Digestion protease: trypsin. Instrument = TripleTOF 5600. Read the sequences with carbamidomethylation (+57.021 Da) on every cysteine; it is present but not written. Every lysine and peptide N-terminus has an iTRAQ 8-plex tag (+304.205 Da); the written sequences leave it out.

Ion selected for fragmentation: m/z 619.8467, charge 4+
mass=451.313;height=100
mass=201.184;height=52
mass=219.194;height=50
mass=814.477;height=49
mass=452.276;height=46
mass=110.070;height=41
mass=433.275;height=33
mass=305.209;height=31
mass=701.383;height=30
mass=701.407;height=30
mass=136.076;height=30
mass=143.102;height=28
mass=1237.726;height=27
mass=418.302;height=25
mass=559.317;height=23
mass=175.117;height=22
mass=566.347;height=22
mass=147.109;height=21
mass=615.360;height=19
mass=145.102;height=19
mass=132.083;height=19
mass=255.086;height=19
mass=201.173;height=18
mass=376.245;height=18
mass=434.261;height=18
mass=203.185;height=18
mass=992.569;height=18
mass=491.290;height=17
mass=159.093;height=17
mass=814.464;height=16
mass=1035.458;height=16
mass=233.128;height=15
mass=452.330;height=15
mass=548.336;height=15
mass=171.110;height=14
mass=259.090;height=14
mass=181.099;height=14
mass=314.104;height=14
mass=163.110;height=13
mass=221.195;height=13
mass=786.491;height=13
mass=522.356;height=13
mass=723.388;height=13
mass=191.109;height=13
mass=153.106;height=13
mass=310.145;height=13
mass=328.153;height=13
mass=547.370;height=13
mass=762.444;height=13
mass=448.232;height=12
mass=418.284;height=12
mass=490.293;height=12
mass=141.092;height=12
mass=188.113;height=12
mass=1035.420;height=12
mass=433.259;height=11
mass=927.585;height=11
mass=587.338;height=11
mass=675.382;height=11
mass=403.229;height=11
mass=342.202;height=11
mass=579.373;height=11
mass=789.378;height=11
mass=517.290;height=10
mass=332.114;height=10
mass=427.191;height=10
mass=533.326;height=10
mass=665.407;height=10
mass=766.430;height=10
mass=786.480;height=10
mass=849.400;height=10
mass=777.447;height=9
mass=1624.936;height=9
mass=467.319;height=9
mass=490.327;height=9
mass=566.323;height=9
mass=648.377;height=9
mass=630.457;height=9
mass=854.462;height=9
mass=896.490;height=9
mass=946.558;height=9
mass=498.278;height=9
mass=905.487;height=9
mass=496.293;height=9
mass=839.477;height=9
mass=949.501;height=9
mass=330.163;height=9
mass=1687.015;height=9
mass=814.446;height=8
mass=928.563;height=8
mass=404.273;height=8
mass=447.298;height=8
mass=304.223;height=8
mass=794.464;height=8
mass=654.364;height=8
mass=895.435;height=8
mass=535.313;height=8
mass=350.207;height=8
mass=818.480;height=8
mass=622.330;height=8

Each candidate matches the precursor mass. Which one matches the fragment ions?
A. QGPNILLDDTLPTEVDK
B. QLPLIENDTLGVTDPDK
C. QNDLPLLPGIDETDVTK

The answer is QGPNILLDDTLPTEVDK, option A. Matched ions (b and y): 10 for A, 3 for B and 3 for C.

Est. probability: 0.99
Peaks accounted for:
b(1)	433.275
y(1)	451.313
b(2)	490.293
y(2)-H2O	548.336
y(2)	566.347
b(3)	587.338
y(3)-NH3	648.377
y(3)	665.407
b(4)	701.383
a(5)	786.480
y(4)	794.464
b(5)	814.477
y(6)	992.569